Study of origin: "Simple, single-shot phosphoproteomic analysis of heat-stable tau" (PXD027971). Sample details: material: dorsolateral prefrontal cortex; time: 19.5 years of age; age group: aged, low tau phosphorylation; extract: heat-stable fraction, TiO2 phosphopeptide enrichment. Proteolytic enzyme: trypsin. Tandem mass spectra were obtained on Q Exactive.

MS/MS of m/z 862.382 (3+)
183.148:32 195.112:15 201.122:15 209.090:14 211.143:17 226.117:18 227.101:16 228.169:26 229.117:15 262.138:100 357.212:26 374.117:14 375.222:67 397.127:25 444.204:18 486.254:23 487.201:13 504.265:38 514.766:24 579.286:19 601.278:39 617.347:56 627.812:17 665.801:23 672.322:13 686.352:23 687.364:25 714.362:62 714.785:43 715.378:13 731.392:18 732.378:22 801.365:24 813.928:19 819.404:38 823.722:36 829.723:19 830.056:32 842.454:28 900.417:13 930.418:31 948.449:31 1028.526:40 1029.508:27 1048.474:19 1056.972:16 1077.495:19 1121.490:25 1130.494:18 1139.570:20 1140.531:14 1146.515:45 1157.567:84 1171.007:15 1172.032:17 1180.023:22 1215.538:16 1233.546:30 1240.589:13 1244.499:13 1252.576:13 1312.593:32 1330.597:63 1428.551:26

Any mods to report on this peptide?
Modified: yes (phosphorylation on S13).

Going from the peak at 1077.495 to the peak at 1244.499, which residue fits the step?
Measured gap 167.004 versus residue mass 166.998: a match to serine (S) with phosphorylation.

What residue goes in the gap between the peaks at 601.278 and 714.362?
The observed gap, 113.084, agrees with the residue mass of leucine or isoleucine (L/I), 113.084.

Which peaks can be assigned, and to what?
y2 at 262.138, b10 at 1157.567, y3 at 375.222, y12-H3PO4 at 1330.597, b6 at 714.362, y5 at 617.347, y10-H3PO4 at 1146.515, y12²⁺ at 714.785, b9 at 1028.526, b5 at 601.278, y4 at 504.265, y7 at 819.404, p-H3PO4³⁺ 13C at 830.056, y8 at 948.449, y11-H3PO4 at 1233.546, b7 at 842.454, b3 at 357.212, y12 at 1428.551, b2 at 228.169, b9²⁺ at 514.766, b4 at 486.254, y12-H3PO4²⁺ at 665.801, y6 at 732.378, y21-H3PO4²⁺ at 1180.023, b10-H2O at 1139.570, y9 at 1077.495, p-H3PO4³⁺ at 829.723, b10²⁺ at 579.286, KADE internal at 444.204, y20-H3PO4²⁺ at 1130.494, b11²⁺ at 627.812, b2-NH3 at 211.143, b19-H3PO4²⁺ at 1056.972, EP internal at 227.101, VE-CO internal at 201.122, VE internal at 229.117, b10-NH3 at 1140.531, EED internal at 374.117, EP-H2O internal at 209.090, y10 at 1244.499, EEDL internal at 487.201

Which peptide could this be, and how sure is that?
KVEEDLKADEPSS[+79.9663]EESDLEIDK
Chance of being right: 90%
Other contenders: KVEEDLKADEPS[+79.9663]SEESDLEIDK (5%)

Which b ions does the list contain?
b2, b3, b4, b5, b6, b7, b9, b10 and b11.

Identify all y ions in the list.
y2, y3, y4, y5, y6, y7, y8, y9, y10 and y12.